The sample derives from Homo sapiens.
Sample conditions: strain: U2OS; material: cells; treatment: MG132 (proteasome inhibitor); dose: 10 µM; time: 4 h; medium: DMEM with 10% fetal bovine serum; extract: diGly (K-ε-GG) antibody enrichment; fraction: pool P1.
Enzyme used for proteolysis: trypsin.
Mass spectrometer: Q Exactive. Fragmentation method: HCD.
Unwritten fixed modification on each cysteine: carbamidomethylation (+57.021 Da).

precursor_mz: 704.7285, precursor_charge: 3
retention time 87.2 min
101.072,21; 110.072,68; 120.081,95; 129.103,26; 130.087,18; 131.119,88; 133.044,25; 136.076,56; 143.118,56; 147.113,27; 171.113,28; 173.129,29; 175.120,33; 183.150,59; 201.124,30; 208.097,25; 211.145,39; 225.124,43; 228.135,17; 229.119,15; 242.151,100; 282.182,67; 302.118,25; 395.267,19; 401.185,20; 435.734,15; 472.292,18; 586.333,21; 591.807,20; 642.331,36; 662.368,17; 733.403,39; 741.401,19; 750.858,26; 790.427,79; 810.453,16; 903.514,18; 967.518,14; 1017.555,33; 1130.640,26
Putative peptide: LQPIALSCVLNIGACK(gg)LK
Est. probability: 0.90
Next best: none
Theoretical neutral mass: 2111.1595 Da
Mass error: +2.0 ppm
Bonds covered: 8 of 17
Source protein: Peptidyl-prolyl cis-trans isomerase D (PPID, Q08752)
Measured neutral mass: 2111.164 Da
Order not fixed by the main ion series: L1-Q2, P3-V9, C15-L17
Matched peaks:
101.072: imm. Q
129.103: y1-H2O
130.087: y1-NH3
133.044: imm. C(cam)
147.113: y1
225.124: b2-NH3
242.151: b2
282.182: int(PIA)
395.267: int(PIAL)
642.331: int(PIALSC)
662.368: y4
733.403: y5
790.427: y6
903.514: y7
1017.555: y8
1130.640: y9